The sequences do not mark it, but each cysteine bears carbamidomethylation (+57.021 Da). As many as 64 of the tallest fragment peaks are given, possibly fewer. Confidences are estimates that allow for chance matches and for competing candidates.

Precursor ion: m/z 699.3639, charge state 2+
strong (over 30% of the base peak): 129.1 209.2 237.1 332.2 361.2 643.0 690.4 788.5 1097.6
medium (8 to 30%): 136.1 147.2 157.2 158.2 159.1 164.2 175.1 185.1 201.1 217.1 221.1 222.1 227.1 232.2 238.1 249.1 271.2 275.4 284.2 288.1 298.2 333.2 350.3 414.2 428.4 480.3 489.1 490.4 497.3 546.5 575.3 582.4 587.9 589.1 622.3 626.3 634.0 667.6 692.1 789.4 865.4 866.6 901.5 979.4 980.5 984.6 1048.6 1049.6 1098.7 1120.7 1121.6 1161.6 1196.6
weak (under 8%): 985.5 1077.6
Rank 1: HVIM[Oxidation]LPSGADSVR
Confidence: 99%
Alternatives: -
Mods: oxidation on M4
Formula: C59H100N18O19S
Mass error: -0.0 ppm
Explained intensity: 42%
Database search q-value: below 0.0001
Protein match: L-lysine-epsilon aminotransferase (lat, I7FH82)
Protein positions: 416-428
Assigned peaks: 175.1 [y1], 361.2 [y3], 788.5 [y8], 901.5 [y9], 1048.6 [y10], 1161.6 [y11], 237.1 [b2], 350.3 [b3], 497.3 [b4], 157.2 [y1-H2O], 332.2 [b3-H2O], 209.2 [a2], 582.4 [a5], 690.4 [prec-H2O++], 789.4 [y8 13C]

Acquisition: Sample origin: Mycolicibacterium smegmatis. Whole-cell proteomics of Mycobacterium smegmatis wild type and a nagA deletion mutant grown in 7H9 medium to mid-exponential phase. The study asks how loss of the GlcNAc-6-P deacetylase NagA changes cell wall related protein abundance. Experimental condition: material: whole cells; medium: Middlebrook 7H9; time: mid-exponential phase (OD600 0.8); genotype: wild type. Digestion of the proteins employed trypsin. Note that the instrument was Orbitrap Fusion. Low-resolution MS/MS; allow 0.5 m/z on fragment masses.